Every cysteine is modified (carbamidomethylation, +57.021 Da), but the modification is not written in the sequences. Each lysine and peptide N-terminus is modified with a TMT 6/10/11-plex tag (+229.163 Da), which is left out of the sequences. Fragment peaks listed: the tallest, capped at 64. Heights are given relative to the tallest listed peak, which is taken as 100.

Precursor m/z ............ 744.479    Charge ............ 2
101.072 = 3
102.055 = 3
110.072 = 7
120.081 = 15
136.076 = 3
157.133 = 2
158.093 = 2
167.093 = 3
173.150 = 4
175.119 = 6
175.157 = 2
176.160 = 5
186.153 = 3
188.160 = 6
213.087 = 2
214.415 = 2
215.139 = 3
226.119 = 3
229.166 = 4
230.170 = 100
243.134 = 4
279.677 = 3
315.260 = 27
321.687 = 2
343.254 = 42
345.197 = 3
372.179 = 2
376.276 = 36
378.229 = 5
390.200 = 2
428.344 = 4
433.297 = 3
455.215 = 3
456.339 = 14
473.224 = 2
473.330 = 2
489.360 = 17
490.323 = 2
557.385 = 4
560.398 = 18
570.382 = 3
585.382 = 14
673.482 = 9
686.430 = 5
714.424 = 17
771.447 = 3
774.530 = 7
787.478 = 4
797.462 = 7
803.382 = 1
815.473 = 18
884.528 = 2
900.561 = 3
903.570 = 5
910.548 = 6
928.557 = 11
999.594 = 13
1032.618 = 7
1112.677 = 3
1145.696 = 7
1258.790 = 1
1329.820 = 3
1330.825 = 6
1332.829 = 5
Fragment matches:
ion	m/z
y1 +K	376.276
y2 +L	489.360
y3 +A	560.398
y4 +L	673.482
y5 +T	774.530
y6 +E	903.570
y7 +E	1032.618
y8 +I	1145.696
b1 +I	343.254
b2 +I	456.339
b3 +E	585.382
b4 +E	714.424
b5 +T	815.473
b6 +L	928.557
b7 +A	999.594
b8 +L	1112.677
b5-H2O	797.462
b6-H2O	910.548
a1	315.260
a2	428.344
a3	557.385
a4	686.430
a5	787.478
a6	900.561
internal TL	215.139
internal IE	243.134
internal IEE	372.179
internal IEET	473.224
immonium E	102.055
whole tag	230.170
Candidates:
#1 IIEETLALK [very strong]
PTMs: only the fixed ones
Chemical formula: C63[13C]8H124N12[15N]2O19
Monoisotopic mass: 1486.9376 Da
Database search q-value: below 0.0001
From protein: Actin-related protein 2/3 complex subunit 2 (Arpc2, Q9CVB6)
Protein positions: 10-18
Measured neutral mass: 1486.943 Da
Residues whose order the peaks leave open: none

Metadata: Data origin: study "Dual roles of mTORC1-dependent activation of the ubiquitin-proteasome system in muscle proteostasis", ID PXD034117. Sample: Mus musculus. Experimental condition: material: skeletal muscle. Protease used: trypsin. The data come from Q Exactive HF.